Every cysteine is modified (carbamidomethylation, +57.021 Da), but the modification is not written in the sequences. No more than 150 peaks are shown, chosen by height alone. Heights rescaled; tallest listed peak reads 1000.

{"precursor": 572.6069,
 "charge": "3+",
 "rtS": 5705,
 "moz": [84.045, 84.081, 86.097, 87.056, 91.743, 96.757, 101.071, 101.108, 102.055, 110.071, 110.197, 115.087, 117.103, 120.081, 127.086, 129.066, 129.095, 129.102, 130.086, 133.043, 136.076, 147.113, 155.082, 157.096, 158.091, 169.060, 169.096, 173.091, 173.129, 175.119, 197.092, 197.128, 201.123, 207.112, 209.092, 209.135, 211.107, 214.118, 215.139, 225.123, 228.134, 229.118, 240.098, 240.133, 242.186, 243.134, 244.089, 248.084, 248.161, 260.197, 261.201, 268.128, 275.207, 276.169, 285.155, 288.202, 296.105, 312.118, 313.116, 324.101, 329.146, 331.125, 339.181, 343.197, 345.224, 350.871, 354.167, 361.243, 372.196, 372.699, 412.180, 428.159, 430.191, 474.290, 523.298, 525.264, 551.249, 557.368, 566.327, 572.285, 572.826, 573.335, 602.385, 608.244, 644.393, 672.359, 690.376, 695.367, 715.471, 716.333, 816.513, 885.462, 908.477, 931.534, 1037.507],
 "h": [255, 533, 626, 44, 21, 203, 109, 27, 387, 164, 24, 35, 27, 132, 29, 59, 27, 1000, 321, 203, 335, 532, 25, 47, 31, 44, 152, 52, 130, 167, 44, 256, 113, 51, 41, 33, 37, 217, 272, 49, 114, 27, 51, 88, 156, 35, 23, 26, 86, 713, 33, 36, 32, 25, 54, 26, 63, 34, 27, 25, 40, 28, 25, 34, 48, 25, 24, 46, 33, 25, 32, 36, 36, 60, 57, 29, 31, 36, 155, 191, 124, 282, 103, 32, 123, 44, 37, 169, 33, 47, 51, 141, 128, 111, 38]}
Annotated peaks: y1 +K 147.113; y2 +K 275.207; y5 +SGF 566.327; y6 +E 695.367; y9 +GGV 908.477; y10 +E 1037.507; y13^2 +CYA 716.333; b3 +QGV 285.155; b5 +CY 608.244; y1-H2O 129.102; y1-NH3 130.086; y6-H2O^2 339.181; b2-NH3 169.060; b3-NH3 268.128; b4-NH3 428.159; a1 101.071; a2 158.091; int. EGG 244.089; immonium E-H2O 84.045; immonium K-NH3 84.081; immonium K 101.108; immonium E 102.055; immonium F 120.081; immonium C(cam) 133.043; immonium Y 136.076
Best candidate: QGVCYAEGGVESGFKK [near certain]
Source protein: HP domain-containing protein (TRIADDRAFT_29352, B3S5C5); Neutral mass: 1714.799 Da
Further peaks fit a co-eluting peptide: VNDTIKVDLK, 2+, precursor 572.83. Ions: b2 214.118; y2 260.197; b3 329.146; b4 430.191; y4 474.290; y5 602.385; y6 715.471; y7 816.513; b8 885.462

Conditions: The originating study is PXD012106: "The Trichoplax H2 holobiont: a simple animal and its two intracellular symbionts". Source species: Trichoplax sp. H2. Sample conditions: material: whole animals. Enzymatic digestion was performed using trypsin. Fragmentation: HCD; instrument: Q Exactive.